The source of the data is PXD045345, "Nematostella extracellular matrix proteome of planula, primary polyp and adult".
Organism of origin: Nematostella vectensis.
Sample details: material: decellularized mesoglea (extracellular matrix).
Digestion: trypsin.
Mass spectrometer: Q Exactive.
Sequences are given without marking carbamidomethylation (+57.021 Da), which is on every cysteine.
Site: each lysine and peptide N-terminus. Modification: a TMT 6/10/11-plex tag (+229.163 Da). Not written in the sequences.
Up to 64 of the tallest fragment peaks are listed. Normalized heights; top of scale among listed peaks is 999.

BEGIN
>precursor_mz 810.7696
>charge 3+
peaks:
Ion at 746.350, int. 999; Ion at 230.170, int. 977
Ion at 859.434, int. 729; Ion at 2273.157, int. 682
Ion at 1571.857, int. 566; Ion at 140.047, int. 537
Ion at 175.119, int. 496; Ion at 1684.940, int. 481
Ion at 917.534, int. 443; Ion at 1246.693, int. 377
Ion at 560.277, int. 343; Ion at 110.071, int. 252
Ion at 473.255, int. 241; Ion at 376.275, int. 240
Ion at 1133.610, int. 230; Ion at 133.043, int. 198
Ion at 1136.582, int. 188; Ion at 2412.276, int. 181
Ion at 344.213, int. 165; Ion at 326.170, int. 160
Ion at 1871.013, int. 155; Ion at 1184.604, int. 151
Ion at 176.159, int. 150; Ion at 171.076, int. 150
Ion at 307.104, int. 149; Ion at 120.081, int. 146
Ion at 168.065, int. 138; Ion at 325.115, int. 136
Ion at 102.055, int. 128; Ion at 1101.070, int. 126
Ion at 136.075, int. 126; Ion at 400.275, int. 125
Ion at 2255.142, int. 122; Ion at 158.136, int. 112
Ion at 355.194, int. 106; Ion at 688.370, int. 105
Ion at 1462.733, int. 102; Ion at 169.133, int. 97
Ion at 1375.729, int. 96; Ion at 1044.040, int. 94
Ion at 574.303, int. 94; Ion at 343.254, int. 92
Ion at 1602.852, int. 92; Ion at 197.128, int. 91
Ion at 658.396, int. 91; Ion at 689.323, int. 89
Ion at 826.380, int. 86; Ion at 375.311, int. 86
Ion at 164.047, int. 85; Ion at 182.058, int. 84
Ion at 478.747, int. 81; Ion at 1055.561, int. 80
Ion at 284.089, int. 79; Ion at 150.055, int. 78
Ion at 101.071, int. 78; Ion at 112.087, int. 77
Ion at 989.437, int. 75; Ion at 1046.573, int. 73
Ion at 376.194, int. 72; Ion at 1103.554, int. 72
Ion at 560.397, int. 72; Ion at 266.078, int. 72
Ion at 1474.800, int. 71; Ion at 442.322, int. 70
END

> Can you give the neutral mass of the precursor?
2429.287 Da, which is the difference m/z − 1.00728 multiplied by 3.

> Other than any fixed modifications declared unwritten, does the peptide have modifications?
No.

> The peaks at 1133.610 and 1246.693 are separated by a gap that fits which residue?
It works out to 113.083, which fits leucine or isoleucine (L/I) (residue mass 113.084).

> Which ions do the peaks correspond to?
102.055 = E immonium, 112.087 = R-NH3 immonium, 169.133 = internal-PV-CO, 175.119 = y1, 197.128 = internal-PV, 230.170 = cleaved tag, 326.170 = internal-DLP, 344.213 = b1, 376.194 = y3, 473.255 = b2, 560.277 = y5, 574.303 = b3, 688.370 = y10++, 746.350 = b5, 859.434 = b6, 917.534 = y6, 1044.040 = y17++, 1046.573 = y7, 1055.561 = b8, 1133.610 = y8, 1184.604 = b9, 1246.693 = y9, 1375.729 = y10, 1474.800 = y11, 1571.857 = y12, 1684.940 = y13, 1871.013 = b13

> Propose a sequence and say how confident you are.
NETGDLPVELSEKPSSNR (very strong, 99%)

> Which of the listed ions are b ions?
b1, b2, b3, b5, b6, b8, b9 and b13.

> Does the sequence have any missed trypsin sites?
Missed sites: 0.

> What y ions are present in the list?
y1, y3, y5, y6, y7, y8, y9, y10, y11, y12, y13 and y17.

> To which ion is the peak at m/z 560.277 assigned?
m/z 560.277 is identified as y5, representing the last 5 residues (PSSNR), charge 1+.